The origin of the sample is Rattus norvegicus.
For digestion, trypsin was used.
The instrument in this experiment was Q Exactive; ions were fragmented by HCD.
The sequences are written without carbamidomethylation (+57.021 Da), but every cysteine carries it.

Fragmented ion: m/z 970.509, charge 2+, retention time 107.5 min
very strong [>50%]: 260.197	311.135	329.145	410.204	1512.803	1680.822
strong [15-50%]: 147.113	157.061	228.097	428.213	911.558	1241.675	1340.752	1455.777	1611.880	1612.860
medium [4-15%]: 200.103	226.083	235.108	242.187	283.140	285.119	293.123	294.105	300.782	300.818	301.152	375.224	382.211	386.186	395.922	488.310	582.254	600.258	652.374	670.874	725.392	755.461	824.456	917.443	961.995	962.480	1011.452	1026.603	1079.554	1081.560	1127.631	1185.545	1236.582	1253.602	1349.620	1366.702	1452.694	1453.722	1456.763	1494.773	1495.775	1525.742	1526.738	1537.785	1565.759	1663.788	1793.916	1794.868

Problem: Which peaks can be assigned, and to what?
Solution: 147.113 (y1), 260.197 (y2), 375.224 (y3), 488.310 (y4), 755.461 (y7), 911.558 (y8), 1026.603 (y9), 1127.631 (y10), 1241.675 (y11), 1340.752 (y12), 670.874 (y12^2+), 1455.777 (y13), 1512.803 (y14), 1611.880 (y15), 157.061 (b1), 228.097 (b2), 329.145 (b3), 428.213 (b4), 600.258 (b6), 1185.545 (b11), 1452.694 (b14), 1680.822 (b16), 1793.916 (b17), 242.187 (y2-18), 1494.773 (y14-18), 1495.775 (y14-17), 311.135 (b3-18), 410.204 (b4-18), 582.254 (b6-18), 1011.452 (b10-18), 1663.788 (b16-17), 200.103 (a2), 301.152 (a3), 961.995 (parent-17^2+)

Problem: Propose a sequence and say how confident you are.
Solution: [Formyl]-QATVGDVNTDRPGLLDLK
Confidence in the match: 0.90

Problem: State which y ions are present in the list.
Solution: y1, y2, y3, y4, y7, y8, y9, y10, y11, y12, y13, y14 and y15.